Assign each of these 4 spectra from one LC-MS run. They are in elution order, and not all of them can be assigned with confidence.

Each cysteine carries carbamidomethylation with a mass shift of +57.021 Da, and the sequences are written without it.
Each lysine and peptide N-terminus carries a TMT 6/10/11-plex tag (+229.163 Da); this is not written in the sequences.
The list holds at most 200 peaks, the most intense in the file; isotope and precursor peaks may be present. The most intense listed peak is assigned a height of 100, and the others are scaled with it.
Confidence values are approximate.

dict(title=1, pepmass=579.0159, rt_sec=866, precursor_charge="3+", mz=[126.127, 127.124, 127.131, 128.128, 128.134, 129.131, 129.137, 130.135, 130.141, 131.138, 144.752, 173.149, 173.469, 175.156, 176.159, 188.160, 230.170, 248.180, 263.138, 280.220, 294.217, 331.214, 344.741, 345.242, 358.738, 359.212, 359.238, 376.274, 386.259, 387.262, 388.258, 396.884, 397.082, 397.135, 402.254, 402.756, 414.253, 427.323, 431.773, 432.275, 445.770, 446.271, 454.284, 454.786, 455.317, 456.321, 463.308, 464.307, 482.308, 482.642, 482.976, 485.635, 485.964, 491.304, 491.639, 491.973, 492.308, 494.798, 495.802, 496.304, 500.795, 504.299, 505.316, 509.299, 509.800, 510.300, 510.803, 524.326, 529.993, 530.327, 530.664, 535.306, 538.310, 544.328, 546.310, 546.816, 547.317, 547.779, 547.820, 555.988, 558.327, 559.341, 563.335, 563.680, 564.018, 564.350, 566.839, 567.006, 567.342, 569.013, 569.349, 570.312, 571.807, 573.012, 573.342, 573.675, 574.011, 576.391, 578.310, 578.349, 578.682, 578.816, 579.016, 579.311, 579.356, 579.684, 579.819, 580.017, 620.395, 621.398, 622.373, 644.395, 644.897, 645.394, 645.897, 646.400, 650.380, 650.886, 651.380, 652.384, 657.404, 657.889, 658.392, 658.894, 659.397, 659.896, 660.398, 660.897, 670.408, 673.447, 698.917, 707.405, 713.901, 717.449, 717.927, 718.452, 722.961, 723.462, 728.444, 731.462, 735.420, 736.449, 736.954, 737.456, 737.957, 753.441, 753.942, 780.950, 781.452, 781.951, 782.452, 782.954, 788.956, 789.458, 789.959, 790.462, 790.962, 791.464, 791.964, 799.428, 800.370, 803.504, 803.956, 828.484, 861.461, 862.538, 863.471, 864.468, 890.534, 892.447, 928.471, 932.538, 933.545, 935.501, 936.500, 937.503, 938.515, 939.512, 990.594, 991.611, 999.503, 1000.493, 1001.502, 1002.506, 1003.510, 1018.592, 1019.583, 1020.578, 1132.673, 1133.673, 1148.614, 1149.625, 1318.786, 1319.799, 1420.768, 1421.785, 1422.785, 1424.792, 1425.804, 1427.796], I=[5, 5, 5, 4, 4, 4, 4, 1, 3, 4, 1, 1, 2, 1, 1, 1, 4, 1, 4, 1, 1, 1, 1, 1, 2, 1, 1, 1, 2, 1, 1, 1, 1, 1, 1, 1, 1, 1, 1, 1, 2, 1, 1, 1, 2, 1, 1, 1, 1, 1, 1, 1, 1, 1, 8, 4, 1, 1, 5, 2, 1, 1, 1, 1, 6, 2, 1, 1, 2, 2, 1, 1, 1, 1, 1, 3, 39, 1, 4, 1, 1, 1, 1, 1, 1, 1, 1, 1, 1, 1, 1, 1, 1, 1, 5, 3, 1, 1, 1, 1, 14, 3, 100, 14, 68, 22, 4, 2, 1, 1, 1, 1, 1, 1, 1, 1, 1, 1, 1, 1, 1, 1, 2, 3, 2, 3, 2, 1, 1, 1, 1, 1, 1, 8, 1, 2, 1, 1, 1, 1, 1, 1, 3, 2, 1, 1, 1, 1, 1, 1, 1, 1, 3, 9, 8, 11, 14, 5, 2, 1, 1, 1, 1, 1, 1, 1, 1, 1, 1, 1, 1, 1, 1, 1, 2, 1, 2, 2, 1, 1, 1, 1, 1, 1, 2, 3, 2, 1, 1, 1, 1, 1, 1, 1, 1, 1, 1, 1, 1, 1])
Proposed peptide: KESSQPKPF
How sure: confident, 99%
Mods: only the fixed ones; Theoretical neutral mass: 1734.0285 Da; Backbone bonds with an ion: 7 of 8; Termini: one end was not made by the enzyme
Matched peaks:
tag reporter: 126.127
tag reporter: 127.124
tag reporter: 127.131
tag reporter: 128.128
tag reporter: 128.134
tag reporter: 129.131
tag reporter: 129.137
tag reporter: 130.135
tag reporter: 130.141
tag reporter: 131.138
cleaved tag: 230.170
y2: 263.138
b1(2+): 294.217
b2(2+): 358.738
b2(2+) iso1: 359.238
b3(2+): 402.254
b3(2+) iso1: 402.756
b4(2+): 445.770
b4(2+) iso1: 446.271
b5-H2O(2+): 500.795
b5(2+): 509.800
b5(2+) iso1: 510.300
b5(2+) iso2: 510.803
b6(2+): 558.327
prec-H2O(3+): 573.012
prec-NH3(3+): 573.342
prec-NH3(3+) iso1: 573.675
prec-NH3(3+) iso2: 574.011
prec(3+): 579.016
y3: 620.395
y3 iso1: 621.398
int SQPK: 670.408
y4: 717.449
y4 iso1: 718.452
b7-NH3(2+): 728.444
b7(2+): 736.954
b7(2+) iso1: 737.456
b7(2+) iso2: 737.957
b3: 803.504
y5-NH3: 828.484
a4: 862.538
b4: 890.534
y6: 932.538
y6 iso1: 933.545
a5: 990.594
b5: 1018.592
y8: 1148.614
y8 iso1: 1149.625

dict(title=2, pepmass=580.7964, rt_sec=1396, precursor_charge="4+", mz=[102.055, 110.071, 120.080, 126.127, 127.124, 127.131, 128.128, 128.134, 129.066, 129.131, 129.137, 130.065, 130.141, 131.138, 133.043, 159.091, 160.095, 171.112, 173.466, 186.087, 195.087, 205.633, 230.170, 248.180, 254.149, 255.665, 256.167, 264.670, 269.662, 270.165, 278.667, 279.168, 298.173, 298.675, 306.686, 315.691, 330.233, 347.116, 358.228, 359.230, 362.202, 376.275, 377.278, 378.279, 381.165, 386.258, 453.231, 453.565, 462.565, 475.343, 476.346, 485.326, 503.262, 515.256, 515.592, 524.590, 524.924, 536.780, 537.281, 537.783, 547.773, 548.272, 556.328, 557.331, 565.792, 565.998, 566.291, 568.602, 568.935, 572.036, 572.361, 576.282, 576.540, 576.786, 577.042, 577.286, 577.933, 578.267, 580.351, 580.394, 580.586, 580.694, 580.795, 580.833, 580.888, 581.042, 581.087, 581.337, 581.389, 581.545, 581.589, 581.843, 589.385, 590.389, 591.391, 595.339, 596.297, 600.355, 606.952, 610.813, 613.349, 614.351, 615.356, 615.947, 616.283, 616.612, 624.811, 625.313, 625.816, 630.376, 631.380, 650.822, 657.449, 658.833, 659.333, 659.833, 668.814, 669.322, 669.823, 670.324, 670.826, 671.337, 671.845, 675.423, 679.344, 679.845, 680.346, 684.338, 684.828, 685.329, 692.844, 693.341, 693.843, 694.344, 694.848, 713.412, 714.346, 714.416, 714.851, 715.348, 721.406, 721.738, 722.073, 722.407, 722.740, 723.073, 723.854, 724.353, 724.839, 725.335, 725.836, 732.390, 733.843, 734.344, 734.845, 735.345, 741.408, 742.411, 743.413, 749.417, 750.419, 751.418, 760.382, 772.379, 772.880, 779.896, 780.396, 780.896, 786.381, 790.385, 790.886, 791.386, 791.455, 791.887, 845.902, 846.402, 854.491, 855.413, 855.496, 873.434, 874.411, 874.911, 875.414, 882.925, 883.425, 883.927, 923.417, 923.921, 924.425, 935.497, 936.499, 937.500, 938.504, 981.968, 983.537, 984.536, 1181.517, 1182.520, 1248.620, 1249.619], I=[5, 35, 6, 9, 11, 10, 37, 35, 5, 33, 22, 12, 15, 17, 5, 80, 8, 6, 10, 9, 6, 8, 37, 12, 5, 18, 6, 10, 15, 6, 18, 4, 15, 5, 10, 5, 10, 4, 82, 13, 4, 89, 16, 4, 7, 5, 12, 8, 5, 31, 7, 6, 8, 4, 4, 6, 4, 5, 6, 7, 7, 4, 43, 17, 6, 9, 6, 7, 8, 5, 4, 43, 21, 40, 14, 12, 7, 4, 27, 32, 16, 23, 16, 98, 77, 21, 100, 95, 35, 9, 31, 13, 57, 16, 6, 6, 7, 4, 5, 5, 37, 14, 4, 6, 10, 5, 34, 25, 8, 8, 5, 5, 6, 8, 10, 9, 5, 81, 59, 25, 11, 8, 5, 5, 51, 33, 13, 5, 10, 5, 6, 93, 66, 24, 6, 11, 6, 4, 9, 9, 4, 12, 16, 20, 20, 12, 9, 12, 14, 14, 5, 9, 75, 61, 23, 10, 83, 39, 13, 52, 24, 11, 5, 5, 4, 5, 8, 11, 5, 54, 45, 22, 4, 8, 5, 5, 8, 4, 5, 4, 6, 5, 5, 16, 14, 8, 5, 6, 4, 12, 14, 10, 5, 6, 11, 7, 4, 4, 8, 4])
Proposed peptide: not identified

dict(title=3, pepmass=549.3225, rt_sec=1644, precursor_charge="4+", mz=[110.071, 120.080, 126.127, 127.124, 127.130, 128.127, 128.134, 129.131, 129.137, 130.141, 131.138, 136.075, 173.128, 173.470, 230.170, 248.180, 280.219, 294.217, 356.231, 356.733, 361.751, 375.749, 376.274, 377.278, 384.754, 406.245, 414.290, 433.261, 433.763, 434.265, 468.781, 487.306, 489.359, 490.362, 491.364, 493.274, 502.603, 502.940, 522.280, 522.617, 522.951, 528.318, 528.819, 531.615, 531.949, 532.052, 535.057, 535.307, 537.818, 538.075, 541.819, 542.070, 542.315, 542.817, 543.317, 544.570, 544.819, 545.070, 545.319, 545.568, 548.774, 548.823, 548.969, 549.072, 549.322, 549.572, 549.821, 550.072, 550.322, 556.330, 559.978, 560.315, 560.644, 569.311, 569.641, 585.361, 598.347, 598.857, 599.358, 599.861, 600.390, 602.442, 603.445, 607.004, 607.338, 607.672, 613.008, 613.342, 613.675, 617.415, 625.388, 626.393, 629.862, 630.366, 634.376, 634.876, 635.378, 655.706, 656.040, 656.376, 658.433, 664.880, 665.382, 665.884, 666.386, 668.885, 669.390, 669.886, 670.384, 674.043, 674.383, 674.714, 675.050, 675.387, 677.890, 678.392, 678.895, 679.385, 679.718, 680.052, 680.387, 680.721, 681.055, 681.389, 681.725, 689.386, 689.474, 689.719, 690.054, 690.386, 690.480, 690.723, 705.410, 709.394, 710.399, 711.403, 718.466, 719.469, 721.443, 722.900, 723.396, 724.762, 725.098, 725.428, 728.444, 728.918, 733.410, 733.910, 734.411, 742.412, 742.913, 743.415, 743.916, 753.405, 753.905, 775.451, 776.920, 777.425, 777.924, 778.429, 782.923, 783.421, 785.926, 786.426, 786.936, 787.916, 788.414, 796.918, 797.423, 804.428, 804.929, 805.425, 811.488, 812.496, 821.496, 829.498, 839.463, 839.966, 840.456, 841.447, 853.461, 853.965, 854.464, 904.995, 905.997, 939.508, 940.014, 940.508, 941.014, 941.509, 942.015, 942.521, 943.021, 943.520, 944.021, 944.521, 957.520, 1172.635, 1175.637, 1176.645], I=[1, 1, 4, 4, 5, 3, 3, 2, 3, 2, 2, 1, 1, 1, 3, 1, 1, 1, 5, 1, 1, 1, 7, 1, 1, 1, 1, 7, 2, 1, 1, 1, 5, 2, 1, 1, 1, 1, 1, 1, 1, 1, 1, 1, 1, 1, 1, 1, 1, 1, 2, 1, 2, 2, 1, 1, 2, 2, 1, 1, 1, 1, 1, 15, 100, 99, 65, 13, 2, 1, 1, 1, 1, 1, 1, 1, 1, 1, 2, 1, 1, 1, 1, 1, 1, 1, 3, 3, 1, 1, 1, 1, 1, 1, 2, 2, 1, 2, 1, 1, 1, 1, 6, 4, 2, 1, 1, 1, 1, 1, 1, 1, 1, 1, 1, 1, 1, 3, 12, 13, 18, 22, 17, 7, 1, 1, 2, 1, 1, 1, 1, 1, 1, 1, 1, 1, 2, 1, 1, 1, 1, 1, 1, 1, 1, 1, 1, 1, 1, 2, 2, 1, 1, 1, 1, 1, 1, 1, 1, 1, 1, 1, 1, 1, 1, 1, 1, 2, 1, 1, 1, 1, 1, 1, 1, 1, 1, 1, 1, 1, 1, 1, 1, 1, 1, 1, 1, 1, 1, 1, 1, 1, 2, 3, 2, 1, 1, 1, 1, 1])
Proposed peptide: KYDAFIASESLIK with a sodium ion in place of a proton (+21.982 Da) (unlocalised)
How sure: probable, 90%
Matched peaks:
imm. F: 120.080
tag reporter: 126.127
tag reporter: 127.124
tag reporter: 127.130
tag reporter: 128.127
tag reporter: 128.134
tag reporter: 129.131
tag reporter: 129.137
tag reporter: 130.141
tag reporter: 131.138
imm. Y: 136.075
cleaved tag: 230.170
b1(2+): 294.217
b2(2+): 375.749
y1: 376.274
y1 iso1: 377.278
b3(2+): 433.261
b3(2+) iso1: 433.763
b3(2+) iso2: 434.265
b4(2+): 468.781
y2: 489.359
y2 iso1: 490.362
y2 iso2: 491.364
b5(2+): 542.315
b5(2+) iso1: 542.817
b5(2+) iso2: 543.317
prec-H2O(4+): 544.819
prec-NH3(4+): 545.070
prec-NH3(4+) iso1: 545.319
prec-NH3(4+) iso2: 545.568
prec(4+): 549.322
prec(4+) iso1: 549.572
prec(4+) iso2: 549.821
prec(4+) iso3: 550.072
y8(2+): 556.330
b6(2+): 598.857
b6(2+) iso1: 599.358
b6(2+) iso2: 599.861
y3: 602.442
y3 iso1: 603.445
y9(2+): 629.862
y9(2+) iso1: 630.366
b7(2+): 634.376
b7(2+) iso1: 634.876
b7(2+) iso2: 635.378
y10(2+): 665.382
y10(2+) iso1: 665.884
y10(2+) iso2: 666.386
b8-H2O(2+): 668.885
b8-H2O(2+) iso1: 669.390
b8-H2O(2+) iso2: 669.886
b8-H2O(2+) iso3: 670.384
b8(2+): 677.890
b8(2+) iso1: 678.392
b8(2+) iso2: 678.895
y4: 689.474
y11(2+): 722.900
y11(2+) iso1: 723.396
b9(2+): 753.405
b9(2+) iso1: 753.905
b10-H2O(2+): 787.916
b10-H2O(2+) iso1: 788.414
b10(2+): 796.918
b10(2+) iso1: 797.423
y12(2+): 804.428
y12(2+) iso1: 804.929
y12(2+) iso2: 805.425
b11(2+): 853.461
b11(2+) iso1: 853.965
b11(2+) iso2: 854.464

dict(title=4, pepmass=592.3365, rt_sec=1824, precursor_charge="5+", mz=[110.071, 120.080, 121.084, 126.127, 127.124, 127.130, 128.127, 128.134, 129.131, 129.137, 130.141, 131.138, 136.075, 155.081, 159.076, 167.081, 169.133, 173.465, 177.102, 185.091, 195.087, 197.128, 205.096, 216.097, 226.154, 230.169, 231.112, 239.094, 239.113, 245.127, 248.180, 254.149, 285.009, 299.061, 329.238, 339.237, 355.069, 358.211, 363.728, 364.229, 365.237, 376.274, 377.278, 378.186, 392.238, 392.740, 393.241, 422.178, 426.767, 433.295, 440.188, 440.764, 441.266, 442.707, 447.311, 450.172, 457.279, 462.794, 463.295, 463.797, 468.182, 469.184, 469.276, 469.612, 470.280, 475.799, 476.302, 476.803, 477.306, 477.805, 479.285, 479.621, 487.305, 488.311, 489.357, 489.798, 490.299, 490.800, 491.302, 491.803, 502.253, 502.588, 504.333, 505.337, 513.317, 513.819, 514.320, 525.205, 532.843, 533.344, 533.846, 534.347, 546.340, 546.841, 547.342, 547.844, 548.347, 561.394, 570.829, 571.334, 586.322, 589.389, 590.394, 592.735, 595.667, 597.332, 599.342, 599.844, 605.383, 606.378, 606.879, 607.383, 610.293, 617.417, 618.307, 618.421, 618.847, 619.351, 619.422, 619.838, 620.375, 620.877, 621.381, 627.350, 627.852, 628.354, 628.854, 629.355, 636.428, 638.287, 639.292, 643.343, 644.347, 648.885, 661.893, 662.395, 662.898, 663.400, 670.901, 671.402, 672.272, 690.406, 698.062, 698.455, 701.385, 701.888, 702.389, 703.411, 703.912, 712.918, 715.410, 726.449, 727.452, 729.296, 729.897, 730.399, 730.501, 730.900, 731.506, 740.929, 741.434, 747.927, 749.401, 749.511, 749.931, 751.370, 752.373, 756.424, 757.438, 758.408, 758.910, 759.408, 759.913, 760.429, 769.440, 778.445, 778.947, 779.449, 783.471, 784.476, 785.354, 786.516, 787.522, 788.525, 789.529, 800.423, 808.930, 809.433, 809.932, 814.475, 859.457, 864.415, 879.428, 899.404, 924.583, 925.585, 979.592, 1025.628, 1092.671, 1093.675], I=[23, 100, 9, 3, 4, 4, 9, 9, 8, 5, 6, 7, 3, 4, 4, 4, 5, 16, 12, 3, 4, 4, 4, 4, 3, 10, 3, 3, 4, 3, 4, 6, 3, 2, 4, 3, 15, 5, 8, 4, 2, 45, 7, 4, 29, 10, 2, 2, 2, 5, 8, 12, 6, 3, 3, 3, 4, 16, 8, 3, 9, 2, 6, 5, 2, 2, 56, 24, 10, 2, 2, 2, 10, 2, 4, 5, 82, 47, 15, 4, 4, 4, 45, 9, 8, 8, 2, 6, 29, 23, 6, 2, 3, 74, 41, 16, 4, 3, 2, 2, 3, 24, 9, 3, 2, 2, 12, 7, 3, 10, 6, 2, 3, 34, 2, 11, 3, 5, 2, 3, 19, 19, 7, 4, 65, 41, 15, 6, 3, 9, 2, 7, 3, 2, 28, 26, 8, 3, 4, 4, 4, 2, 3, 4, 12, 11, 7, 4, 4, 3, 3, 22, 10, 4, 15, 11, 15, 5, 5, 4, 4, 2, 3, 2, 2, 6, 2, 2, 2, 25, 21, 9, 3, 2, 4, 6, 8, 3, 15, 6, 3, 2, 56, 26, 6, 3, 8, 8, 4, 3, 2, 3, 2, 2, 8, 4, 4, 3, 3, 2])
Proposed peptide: VFLHGPVIFTTGGFGGDTHGLLQK picked at isotope +1
How sure: confident, 99%
Mods: only the fixed ones; Theoretical neutral mass: 2955.6376 Da; Backbone bonds with an ion: 23 of 23
Matched peaks:
imm. H: 110.071
imm. F: 120.080
imm. F iso1: 121.084
tag reporter: 126.127
tag reporter: 127.124
tag reporter: 127.130
tag reporter: 128.127
tag reporter: 128.134
tag reporter: 129.131
tag reporter: 129.137
tag reporter: 130.141
tag reporter: 131.138
int GP: 155.081
int TG: 159.076
int PV-CO: 169.133
int GF-CO: 177.102
int HG: 195.087
int PV: 197.128
int GF: 205.096
int TGG: 216.097
cleaved tag: 230.169
int TH: 239.113
int GPV: 254.149
b1: 329.238
b4(2+): 363.728
b4(2+) iso1: 364.229
y1: 376.274
y1 iso1: 377.278
b5(2+): 392.238
b5(2+) iso1: 392.740
b5(2+) iso2: 393.241
b6(2+): 440.764
b6(2+) iso1: 441.266
int PVIF: 457.279
y6(2+): 462.794
y6(2+) iso1: 463.295
y6(2+) iso2: 463.797
b2: 476.302
b2 iso1: 477.306
y2-NH3: 487.305
y2-NH3 iso1: 488.311
b7(2+): 490.299
b7(2+) iso1: 490.800
b7(2+) iso2: 491.302
b7(2+) iso3: 491.803
y2: 504.333
y2 iso1: 505.337
y7(2+): 513.317
y7(2+) iso1: 513.819
y7(2+) iso2: 514.320
b8(2+): 546.841
b8(2+) iso1: 547.342
b8(2+) iso2: 547.844
b8(2+) iso3: 548.347
a3: 561.394
y8(2+): 570.829
y8(2+) iso1: 571.334
b3: 589.389
b3 iso1: 590.394
y9(2+): 599.342
y9(2+) iso1: 599.844
y3: 617.417
y3 iso1: 618.421
y10-H2O(2+): 618.847
y10-H2O(2+) iso1: 619.351
y3 iso2: 619.422
b9(2+): 620.375
b9(2+) iso1: 620.877
b9(2+) iso2: 621.381
y10(2+): 627.852
y10(2+) iso1: 628.354
y10(2+) iso2: 628.854
y10(2+) iso3: 629.355
b10-H2O(2+): 661.893
b10-H2O(2+) iso1: 662.395
b10-H2O(2+) iso2: 662.898
b10-H2O(2+) iso3: 663.400
b10(2+): 670.901
b10(2+) iso1: 671.402
a4: 698.455
y11(2+): 701.385
y11(2+) iso1: 701.888
y11(2+) iso2: 702.389
b4: 726.449
b4 iso1: 727.452
y12(2+): 729.897
y12(2+) iso1: 730.399
y4: 730.501
y12(2+) iso2: 730.900
y4 iso1: 731.506
b12-H2O(2+): 740.929
b12-H2O(2+) iso1: 741.434
y13-H2O(2+): 749.401
b12(2+): 749.931
y13(2+): 758.408
y13(2+) iso1: 758.910
y13(2+) iso2: 759.408
y13(2+) iso3: 759.913
b13-H2O(2+): 769.440
b13(2+): 778.445
b13(2+) iso1: 778.947
b13(2+) iso2: 779.449
b5: 783.471
b5 iso1: 784.476
y5: 787.522
y5 iso1: 788.525
y5 iso2: 789.529
y14-NH3(2+): 800.423
y14(2+): 808.930
y14(2+) iso1: 809.433
y14(2+) iso2: 809.932
y15(2+): 859.457
y6: 924.583
y6 iso1: 925.585
b7: 979.592
y7: 1025.628
b8: 1092.671
b8 iso1: 1093.675

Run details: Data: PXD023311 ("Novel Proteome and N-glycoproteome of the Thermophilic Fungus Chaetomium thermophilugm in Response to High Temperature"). The material is from Thermochaetoides thermophila. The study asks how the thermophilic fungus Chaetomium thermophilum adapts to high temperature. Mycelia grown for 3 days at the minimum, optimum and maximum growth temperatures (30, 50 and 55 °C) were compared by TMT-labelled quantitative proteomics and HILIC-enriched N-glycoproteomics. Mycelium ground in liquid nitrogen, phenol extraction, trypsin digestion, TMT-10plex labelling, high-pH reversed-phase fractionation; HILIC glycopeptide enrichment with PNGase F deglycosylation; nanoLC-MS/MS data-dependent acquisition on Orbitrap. The sample: strain: CGMCC 3.17990; material: mycelium; medium: CCM medium; time: 3 days growth; temperature: 30, 50 and 55 °C mixed in one TMT set; fraction: 13. Protein cleavage by trypsin. These are HCD spectra acquired on Q Exactive Plus.